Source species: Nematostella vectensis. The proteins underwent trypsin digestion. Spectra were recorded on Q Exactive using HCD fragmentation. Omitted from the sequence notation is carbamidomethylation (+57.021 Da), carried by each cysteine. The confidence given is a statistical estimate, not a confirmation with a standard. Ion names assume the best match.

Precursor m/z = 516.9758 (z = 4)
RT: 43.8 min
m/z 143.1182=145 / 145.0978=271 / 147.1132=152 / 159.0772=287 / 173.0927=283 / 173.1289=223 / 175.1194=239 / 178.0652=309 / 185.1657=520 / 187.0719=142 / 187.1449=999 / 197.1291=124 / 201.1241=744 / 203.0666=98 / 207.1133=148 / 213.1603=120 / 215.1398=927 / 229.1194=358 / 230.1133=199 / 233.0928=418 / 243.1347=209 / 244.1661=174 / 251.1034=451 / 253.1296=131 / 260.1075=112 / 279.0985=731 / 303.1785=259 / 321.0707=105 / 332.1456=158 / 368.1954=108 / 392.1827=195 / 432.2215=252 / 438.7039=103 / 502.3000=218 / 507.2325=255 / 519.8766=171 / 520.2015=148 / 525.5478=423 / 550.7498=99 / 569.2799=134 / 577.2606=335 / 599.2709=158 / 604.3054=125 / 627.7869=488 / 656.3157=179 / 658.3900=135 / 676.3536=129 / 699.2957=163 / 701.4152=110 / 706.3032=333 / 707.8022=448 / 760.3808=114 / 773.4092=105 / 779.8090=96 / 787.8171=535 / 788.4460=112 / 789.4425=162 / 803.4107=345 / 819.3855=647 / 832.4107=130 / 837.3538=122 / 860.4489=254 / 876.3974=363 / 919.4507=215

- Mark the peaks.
  y1 (175.12), a2 (251.10), b2 (279.10), y3 (303.18), b3 (392.18), y4 (432.22), y8++ (438.70), y9++ (507.23), y14+++ (525.55), y10++ (550.75), y5 (569.28), y11++ (599.27), y12++ (627.79), y6 (656.32), y13++ (707.80), y14++ (787.82), y15++ (837.35), y8 (876.40)

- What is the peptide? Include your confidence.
  YDLVCCGPSHGYSHEAGR - 0.99

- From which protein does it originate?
  Uncharacterized protein (NEMVEDRAFT_v1g242539, A7S387), residues 172 to 189.

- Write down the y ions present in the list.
  y1, y3, y4, y5, y6, y8, y9, y10, y11, y12, y13, y14 and y15.